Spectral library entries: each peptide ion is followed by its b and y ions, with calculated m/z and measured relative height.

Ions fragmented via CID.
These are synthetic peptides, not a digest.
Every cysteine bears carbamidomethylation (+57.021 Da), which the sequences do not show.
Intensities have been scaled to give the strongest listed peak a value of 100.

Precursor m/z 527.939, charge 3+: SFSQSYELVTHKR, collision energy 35
152.111 1 y2 2+
175.119 3 y1
220.640 1 y3 2+
235.108 18 b2
271.164 1 y4 2+
303.214 1 y2
322.140 2 b3
377.240 3 y6 2+
440.273 1 y3
441.761 1 y7 2+
450.198 4 b4
537.230 2 b5
541.320 2 y4
566.809 9 y9 2+
630.838 11 y10 2+
640.301 2 b11 2+
640.389 2 y5
674.354 100 y11 2+
700.294 1 b6
704.349 4 b12 2+
747.889 2 y12 2+
753.473 1 y6
829.336 1 b7
882.516 1 y7
942.420 1 b8
1041.489 1 b9
1045.579 1 y8
1132.611 1 y9
1142.536 1 b10
1279.595 1 b11

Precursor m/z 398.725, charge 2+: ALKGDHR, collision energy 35
175.119 23 y1
185.128 4 b2
243.140 13 b5 2+
306.664 24 y5 2+
311.669 4 b6 2+
312.178 100 y2
313.223 23 b3
363.206 8 y6 2+
370.245 87 b4
427.205 3 y3
484.226 22 y4
485.272 93 b5
612.321 11 y5
622.331 7 b6
725.405 1 y6

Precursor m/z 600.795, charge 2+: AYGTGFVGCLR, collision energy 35
175.119 4 y1
235.108 18 b2
288.203 8 y2
292.129 8 b3
302.665 1 y5 2+
376.200 1 y6 2+
393.177 17 b4
448.234 18 y3
450.198 6 b5
455.234 6 y8 2+
483.745 57 y9 2+
505.255 100 y4
565.277 24 y10 2+
604.324 9 y5
696.335 26 b7
751.392 37 y6
753.357 6 b8
808.413 82 y7
909.461 22 y8
913.387 3 b9
966.483 85 y9
1026.471 12 b10
1129.546 1 y10

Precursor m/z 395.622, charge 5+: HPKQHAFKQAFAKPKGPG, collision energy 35
164.429 1 b4 3+
173.092 7 y2
182.111 1 b3 2+
195.124 3 y6 3+
210.115 1 b5 3+
218.803 3 y7 3+
228.134 36 y5 2+
230.114 8 y3
233.794 3 b6 3+
235.119 13 b2
246.140 3 b4 2+
267.825 4 y8 3+
291.504 3 y9 3+
292.182 3 y6 2+
314.669 7 b5 2+
325.515 18 b8 3+
327.700 8 y7 2+
334.191 14 y10 3+
350.188 14 b6 2+
358.208 17 y4
363.214 13 b3
368.202 15 b9 3+
376.889 35 y11 3+
401.235 12 y8 2+
423.722 13 b7 2+
425.912 19 y12 3+
436.753 68 y9 2+
449.591 41 y13 3+
455.261 100 y5
464.583 23 b12 3+
487.770 46 b8 2+
491.272 17 b4
495.277 27 y14 3+
500.782 16 y10 2+
507.281 29 b13 3+
537.963 8 y15 3+
551.799 3 b9 2+
564.830 8 y11 2+
580.662 15 y16 3+
583.356 4 y6
587.317 10 b10 2+
628.331 17 b5
638.364 5 y12 2+
654.393 7 y7
660.852 3 b11 2+
673.883 4 y13 2+
696.370 10 b12 2+
699.369 1 b6
742.412 1 y14 2+
760.418 1 b13 2+
801.462 1 y8
806.441 1 y15 2+
846.437 1 b7
870.489 1 y16 2+
872.499 1 y9
901.502 1 b16 2+
919.015 1 y17 2+
974.532 1 b8
1000.557 1 y10

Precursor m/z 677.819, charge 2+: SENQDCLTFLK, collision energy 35
217.082 5 b2
260.197 6 y2
331.125 2 b3
407.265 25 y3
459.183 7 b4
508.313 28 y4
569.782 100 y9 2+
574.210 11 b5
621.397 8 y5
634.303 2 y10 2+
734.241 2 b6
781.428 19 y6
847.325 7 b7
896.455 40 y7
948.373 9 b8
1024.513 15 y8
1095.441 6 b9
1138.556 21 y9
1208.525 12 b10

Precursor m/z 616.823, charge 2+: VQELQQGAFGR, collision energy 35
175.119 1 y1
228.134 27 b2
232.140 17 y2
357.177 25 b3
379.209 42 y3
382.196 1 y7 2+
438.738 1 y8 2+
450.246 10 y4
470.261 22 b4
503.259 3 y9 2+
507.267 53 y5
567.289 13 y10 2+
598.320 20 b5
635.326 48 y6
726.378 22 b6
763.385 55 y7
783.400 5 b7
854.437 23 b8
876.469 41 y8
1001.505 20 b9
1005.511 100 y9
1058.526 4 b10
1133.570 1 y10

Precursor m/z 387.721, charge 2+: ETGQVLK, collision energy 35
147.113 35 y1
231.098 2 b2
244.166 4 y4 2+
260.197 29 y2
288.119 3 b3
323.200 16 y6 2+
359.265 100 y3
416.178 2 b4
487.324 4 y4
515.246 2 b5
544.345 10 y5
628.330 5 b6
645.393 2 y6

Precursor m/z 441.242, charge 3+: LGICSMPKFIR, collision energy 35
144.605 1 y2 2+
171.113 5 b2
175.119 1 y1
218.139 1 y3 2+
282.187 1 y4 2+
284.197 2 b3
288.203 1 y2
330.713 8 y5 2+
396.233 2 y6 2+
435.271 3 y3
444.228 1 b4
517.762 1 b9 2+
531.260 1 b5
563.366 1 y4
574.304 1 b10 2+
576.307 40 y9 2+
604.818 100 y10 2+
660.419 5 y5
662.300 1 b6
759.353 1 b7
791.460 1 y6
878.492 1 y7
887.448 1 b8
1034.516 1 b9
1038.522 1 y8

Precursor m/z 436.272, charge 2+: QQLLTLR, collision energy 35
175.119 6 y1
257.124 4 b2
288.203 29 y2
308.213 3 y5 2+
370.208 1 b3
372.242 1 y6 2+
389.251 100 y3
483.293 1 b4
502.335 26 y4
584.340 1 b5
615.419 17 y5
697.424 1 b6
743.477 1 y6